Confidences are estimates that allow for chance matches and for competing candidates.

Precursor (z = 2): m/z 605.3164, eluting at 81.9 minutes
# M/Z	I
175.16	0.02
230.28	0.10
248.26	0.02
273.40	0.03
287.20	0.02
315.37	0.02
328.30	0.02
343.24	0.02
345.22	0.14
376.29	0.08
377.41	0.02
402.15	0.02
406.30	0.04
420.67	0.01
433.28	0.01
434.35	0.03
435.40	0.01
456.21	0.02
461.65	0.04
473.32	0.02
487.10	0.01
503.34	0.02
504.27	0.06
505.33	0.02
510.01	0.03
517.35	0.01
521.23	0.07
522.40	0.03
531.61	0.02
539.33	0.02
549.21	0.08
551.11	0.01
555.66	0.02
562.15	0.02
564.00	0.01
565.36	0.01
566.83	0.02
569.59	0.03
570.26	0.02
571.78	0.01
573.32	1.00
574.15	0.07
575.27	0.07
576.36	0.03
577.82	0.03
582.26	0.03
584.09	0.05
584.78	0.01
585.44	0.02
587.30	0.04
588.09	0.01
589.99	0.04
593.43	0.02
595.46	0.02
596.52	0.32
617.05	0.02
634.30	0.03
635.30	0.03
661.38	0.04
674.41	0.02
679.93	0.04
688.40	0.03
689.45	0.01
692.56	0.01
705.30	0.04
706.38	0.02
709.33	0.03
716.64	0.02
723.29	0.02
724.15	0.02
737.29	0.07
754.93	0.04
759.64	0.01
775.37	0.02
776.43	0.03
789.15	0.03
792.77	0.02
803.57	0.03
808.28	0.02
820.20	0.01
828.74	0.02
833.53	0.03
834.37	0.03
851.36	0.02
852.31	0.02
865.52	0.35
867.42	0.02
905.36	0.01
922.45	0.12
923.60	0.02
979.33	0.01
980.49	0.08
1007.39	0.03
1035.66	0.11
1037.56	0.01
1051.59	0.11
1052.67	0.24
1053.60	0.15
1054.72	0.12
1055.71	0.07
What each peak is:
  175.16 y1
  328.30 y3-NH3
  345.22 b1 or y3
  402.15 b2
  473.32 y4
  521.23 a3
  549.21 b3
  587.30 y5-NH3
  596.52 prec-H2O++
  661.38 y6
  737.29 b5
  865.52 y8
  922.45 b7
  923.60 b7 isotope
  1035.66 b8
Call: (tmt)-DGFGMQGLR (99%)
Molecular formula: C49[13C]4H85N14[15N]O15S | Calculated monoisotopic mass: 1208.6175 Da | Mass error: +0.6 ppm | Protein's organism: Paratrimastix pyriformis | Stretches of unproven order: G4-M5, Q6-G7

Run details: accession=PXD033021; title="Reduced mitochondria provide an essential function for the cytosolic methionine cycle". Sample species: Paratrimastix pyriformis. Differential centrifugation fractions (9 pellets plus cytosol); SP3 trypsin digestion; TMT10plex labelling; pooled and high-pH reversed-phase fractionated into 8 fractions; nanoLC on 50 cm EASY-Spray column, Orbitrap Fusion SPS-MS3. Sample conditions: material: cells; tmt channels: differential centrifugation subcellular fractions (LOPIT). Digestion protease: trypsin. Fragmentation by CID; spectra measured on Orbitrap Fusion. Fragment masses are of low resolution, good to about 0.5 m/z.